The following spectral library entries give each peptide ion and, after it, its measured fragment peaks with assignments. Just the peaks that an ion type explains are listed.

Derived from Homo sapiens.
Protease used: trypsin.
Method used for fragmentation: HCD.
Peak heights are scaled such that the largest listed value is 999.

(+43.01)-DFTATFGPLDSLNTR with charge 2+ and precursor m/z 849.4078
120.080/965 immonium F | 173.092/89 TA internal | 231.112/123 FT-H2O internal | 249.123/178 FT internal | 258.155/420 y2-H2O | 306.107/377 b2 |
389.144/968 b3-H2O | 403.198/136 TFGP internal | 407.156/306 b3 | 460.181/328 b4-H2O | 561.230/154 b5-H2O | 572.318/106 y5-H2O |
590.324/453 y5 | 705.349/127 y6 | 915.488/408 y8 | 972.508/999 y9 | 1119.576/391 y10 | 1220.622/292 y11 |
1273.643/120 y12-H2O
How sure: confident

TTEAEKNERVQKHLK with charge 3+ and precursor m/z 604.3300
102.055/61 immonium E | 110.072/89 immonium H | 129.103/783 y1-H2O | 130.087/426 y1-NH3 | 147.113/287 y1 | 175.108/477 a2 |
185.092/224 b2-H2O | 203.103/390 b2 | 251.151/74 HL internal | 260.197/129 y2 | 314.135/125 b3-H2O | 397.257/101 y3 |
536.966/133 y13^3 | 570.648/251 y14^3 | 576.337/68 y9^2 | 598.328/440 prec-H2O^3 | 640.383/216 y10^2 | 704.907/188 y11^2 |
740.423/508 y12^2 | 767.393/173 b13-H2O^2 | 795.942/164 y13-H2O^2 | 804.945/999 y13^2 | 832.940/162 b14^2 | 855.468/152 y14^2
How sure: confident